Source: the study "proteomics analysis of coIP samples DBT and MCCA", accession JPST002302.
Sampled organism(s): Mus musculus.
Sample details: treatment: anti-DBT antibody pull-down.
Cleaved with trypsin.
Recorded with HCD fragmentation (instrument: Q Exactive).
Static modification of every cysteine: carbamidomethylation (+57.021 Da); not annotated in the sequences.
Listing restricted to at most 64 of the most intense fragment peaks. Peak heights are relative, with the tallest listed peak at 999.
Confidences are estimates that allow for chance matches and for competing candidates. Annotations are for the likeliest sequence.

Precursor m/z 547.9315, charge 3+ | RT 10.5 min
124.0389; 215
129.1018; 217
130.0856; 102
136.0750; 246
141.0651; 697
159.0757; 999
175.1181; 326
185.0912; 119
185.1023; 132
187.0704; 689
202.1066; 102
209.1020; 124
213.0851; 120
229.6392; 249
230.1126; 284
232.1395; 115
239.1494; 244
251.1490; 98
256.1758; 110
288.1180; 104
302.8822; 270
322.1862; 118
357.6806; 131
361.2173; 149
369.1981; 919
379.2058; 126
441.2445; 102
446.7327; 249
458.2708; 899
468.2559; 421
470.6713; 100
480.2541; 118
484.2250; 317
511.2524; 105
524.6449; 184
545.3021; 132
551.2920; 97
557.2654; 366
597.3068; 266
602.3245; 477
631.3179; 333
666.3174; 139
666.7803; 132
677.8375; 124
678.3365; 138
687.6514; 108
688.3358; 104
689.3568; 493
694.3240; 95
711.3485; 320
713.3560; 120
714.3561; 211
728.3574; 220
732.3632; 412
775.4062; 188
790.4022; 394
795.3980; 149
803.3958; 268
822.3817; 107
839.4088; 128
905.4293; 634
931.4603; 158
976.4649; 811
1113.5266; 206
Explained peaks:
m/z 159.0757: a2+
m/z 458.2708: y4+
m/z 976.4649: y10+
m/z 187.0704: b2+
m/z 905.4293: y9+
m/z 689.3568: y7+
m/z 602.3245: y6+
m/z 790.4022: y8+
m/z 557.2654: y11++
m/z 175.1181: y1+
m/z 230.1126: int TGA
m/z 229.6392: y4++
m/z 728.3574: y15++
m/z 1113.5266: y11+
m/z 361.2173: y3+
m/z 666.3174: b7+
m/z 678.3365: y14++ isotope
m/z 545.3021: y5+
m/z 379.2058: int GALH
m/z 209.1020: int HA
m/z 677.8375: y14++
m/z 185.0912: int SP
m/z 322.1862: int ALH
m/z 256.1758: y2-H2O+
m/z 511.2524: b6-H2O+
m/z 288.1180: b3+
m/z 441.2445: y4-NH3+
m/z 251.1490: int LH
Proposed peptides:
- GETGALHAN[+0.9840]TSGSPSVR 0.99
Elemental formula: C66H108N22O27 | Error: -1.7 ppm | Bonds covered: 12 of 16 | Residues whose order the peaks leave open: G1-E2, G4-L6, S15-V16